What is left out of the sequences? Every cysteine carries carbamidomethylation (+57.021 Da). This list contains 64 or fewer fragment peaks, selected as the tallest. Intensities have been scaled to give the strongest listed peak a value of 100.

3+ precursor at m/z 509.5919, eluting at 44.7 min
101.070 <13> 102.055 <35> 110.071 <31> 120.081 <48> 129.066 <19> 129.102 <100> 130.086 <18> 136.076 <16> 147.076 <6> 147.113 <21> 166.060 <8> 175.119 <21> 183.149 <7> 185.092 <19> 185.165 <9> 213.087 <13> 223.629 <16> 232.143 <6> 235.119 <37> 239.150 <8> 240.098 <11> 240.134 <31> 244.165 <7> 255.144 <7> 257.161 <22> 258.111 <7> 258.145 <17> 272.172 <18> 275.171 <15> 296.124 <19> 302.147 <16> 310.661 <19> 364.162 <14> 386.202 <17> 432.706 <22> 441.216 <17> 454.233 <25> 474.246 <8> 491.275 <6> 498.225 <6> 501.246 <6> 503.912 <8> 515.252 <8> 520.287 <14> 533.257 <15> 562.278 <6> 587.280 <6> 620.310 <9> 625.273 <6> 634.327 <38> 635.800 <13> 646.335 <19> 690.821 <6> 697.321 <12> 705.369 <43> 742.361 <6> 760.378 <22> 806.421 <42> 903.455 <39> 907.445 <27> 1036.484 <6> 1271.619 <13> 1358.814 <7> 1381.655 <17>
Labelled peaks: 101.07 -> Q immonium | 102.06 -> E immonium | 110.07 -> H immonium | 120.08 -> b2-H2O++ | 129.10 -> y1-H2O+ | 130.09 -> y1-NH3+ | 147.11 -> y1+ | 235.12 -> int. PH | 239.15 -> b2-H2O+ | 240.13 -> b2-NH3+ | 257.16 -> b2+ | 258.15 -> y2-NH3+ | 275.17 -> y2+ | 302.15 -> b5-NH3++ | 310.66 -> b5++ | 364.16 -> int. PHE | 386.20 -> y3-H2O+ | 432.71 -> b7-NH3++ | 441.22 -> b7++ | 454.23 -> y7++ | 474.25 -> b4-NH3+ | 491.28 -> b4+ | 503.91 -> prec-NH3+++ | 515.25 -> y4-H2O+ | 533.26 -> y4+ | 562.28 -> b9++ | 587.28 -> y9++ | 620.31 -> b5+ | 625.27 -> int. PHEFN | 635.80 -> y10++ | 646.34 -> y5+ | 690.82 -> b11++ | 742.36 -> y6-H2O+ | 760.38 -> y6+ | 907.45 -> y7+ | 1036.48 -> y8+ | 1381.66 -> y11-NH3+
Possible identities:
1. KQPHEFNLEEQK (99%)
Monoisotopic mass: 1525.7525 Da | Matched intensity: 62% | Backbone bonds with an ion: 10 of 11 | Protein: Cilia- and flagella-associated protein 43 (Dmel\CG17687, Q9VU57) | Position in protein: 1054-1065 | Taxon: Drosophila melanogaster | Observed mass: 1525.754 Da | Stretches of unproven order: K1-Q2

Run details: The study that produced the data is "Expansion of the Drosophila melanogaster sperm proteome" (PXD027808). The sample derives from Drosophila melanogaster. Proteomic analysis of sperm isolated from seminal vesicles of Drosophila melanogaster males to expand the sperm proteome. Sperm came from 7-day-old virgin and mated males, about 300 males pooled per replicate, with two biological replicates per condition planned. Recorded for this sample: strain: w1118; material: sperm from seminal vesicles; time: 7 days old; medium: cornmeal medium. The peptides come from proteins digested with trypsin. The experiment used Q Exactive as its mass spectrometer.